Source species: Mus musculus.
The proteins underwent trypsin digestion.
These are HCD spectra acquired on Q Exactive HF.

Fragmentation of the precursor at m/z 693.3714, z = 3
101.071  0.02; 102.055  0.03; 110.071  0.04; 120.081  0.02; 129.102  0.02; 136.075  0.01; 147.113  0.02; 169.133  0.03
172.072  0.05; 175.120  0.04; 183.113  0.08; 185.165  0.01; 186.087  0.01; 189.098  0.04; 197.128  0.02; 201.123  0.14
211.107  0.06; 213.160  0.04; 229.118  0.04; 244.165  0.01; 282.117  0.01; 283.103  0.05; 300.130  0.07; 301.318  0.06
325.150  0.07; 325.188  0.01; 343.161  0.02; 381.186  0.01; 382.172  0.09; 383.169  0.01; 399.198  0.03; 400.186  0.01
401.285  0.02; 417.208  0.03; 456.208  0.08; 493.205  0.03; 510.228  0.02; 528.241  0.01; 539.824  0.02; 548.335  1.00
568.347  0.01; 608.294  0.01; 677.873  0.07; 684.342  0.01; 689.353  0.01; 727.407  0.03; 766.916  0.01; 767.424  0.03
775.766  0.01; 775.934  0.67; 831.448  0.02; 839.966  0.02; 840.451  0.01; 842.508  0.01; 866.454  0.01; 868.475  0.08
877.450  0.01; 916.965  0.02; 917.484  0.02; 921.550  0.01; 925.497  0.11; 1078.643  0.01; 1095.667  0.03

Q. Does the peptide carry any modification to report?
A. Nope.

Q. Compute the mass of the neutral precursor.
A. It is 2077.092 Da, since (m/z − 1.00728) × 3 gives that value.

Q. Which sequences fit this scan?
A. {"EVNGQPVGSDPRALQELLR": 0.99}

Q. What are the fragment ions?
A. 548.34 is y9^2, 775.93 is y14^2, 201.12 is a2, 925.50 is y17^2, 382.17 is b4-H2O, 868.48 is y16^2, 456.21 is internal PVGSD, 325.15 is b3-H2O, 677.87 is y12^2, 300.13 is internal NGQ, 211.11 is b2-H2O, 172.07 is internal NG, 229.12 is b2, 175.12 is y1, 767.42 is y14-NH3^2, 169.13 is internal PV-CO, 1095.67 is y9, 102.06 is a1, 399.20 is internal VNGQ, 727.41 is y13^2, 539.82 is y9-NH3^2, 101.07 is immonium Q, 831.45 is y15-NH3^2, 839.97 is y15^2, 197.13 is internal PV, 343.16 is b3, 510.23 is b5-H2O, 401.29 is y3, 842.51 is y7, 1078.64 is y9-NH3, 528.24 is b5, 325.19 is internal QPV, 186.09 is internal GQ, 400.19 is b4

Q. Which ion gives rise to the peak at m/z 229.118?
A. That peak, m/z 229.118, is b2: the first 2 residues (EV), charge 1+.

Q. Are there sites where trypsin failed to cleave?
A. 1, namely after R12.

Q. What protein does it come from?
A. MAGUK p55 subfamily member 2 (Mpp2, Q9WV34), residues 187 to 205.

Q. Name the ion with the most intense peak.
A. The signal at m/z 548.335 corresponds to y9^2, namely the last 9 residues (PRALQELLR), charge 2+.